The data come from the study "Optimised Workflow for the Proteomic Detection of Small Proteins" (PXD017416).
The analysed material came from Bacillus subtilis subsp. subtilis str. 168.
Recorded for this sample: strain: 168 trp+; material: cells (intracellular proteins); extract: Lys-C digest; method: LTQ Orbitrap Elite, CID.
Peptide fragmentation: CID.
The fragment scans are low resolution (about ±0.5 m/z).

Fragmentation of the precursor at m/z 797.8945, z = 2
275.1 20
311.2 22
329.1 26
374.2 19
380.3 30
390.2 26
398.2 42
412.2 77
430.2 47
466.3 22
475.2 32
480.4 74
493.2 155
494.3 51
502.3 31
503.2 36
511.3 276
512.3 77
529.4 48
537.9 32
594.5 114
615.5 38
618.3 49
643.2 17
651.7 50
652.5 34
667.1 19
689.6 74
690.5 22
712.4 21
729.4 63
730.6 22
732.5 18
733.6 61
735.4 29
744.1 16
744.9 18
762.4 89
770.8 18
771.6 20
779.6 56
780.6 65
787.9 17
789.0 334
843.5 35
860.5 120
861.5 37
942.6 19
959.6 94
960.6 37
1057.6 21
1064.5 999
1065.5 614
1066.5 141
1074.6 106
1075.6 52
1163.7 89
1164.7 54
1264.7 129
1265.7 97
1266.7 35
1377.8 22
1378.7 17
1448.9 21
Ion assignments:
374.2	y3 +RAK
502.3	y4 +Q
615.5	y5 +L
729.4	y6 +N
860.5	y7 +M
959.6	y8 +V
480.4	y8^2
1074.6	y9 +D
537.9	y9^2
594.5	y10^2 +I
733.6	y12^2 +YD
735.4	b6
1377.8	b11
712.4	y6-NH3
843.5	y7-NH3
1057.6	y9-NH3
275.1	b2-H2O
390.2	b3-H2O
503.2	b4-H2O
618.3	b5-H2O
380.3	a3
493.2	a4
789.0	precursor-H2O^2
730.6	y6 M+1
861.5	y7 M+1
960.6	y8 M+1
1378.7	b11 M+1
Peptide: EYDIDVMNLQRAK
Posterior probability: 0.99
Other possibilities: nothing close
Modified residues: none; Elemental formula: C68H111N19O23S; Organism: Bacillus subtilis; Order not shown by the fragments: Y2-D3, A12-K13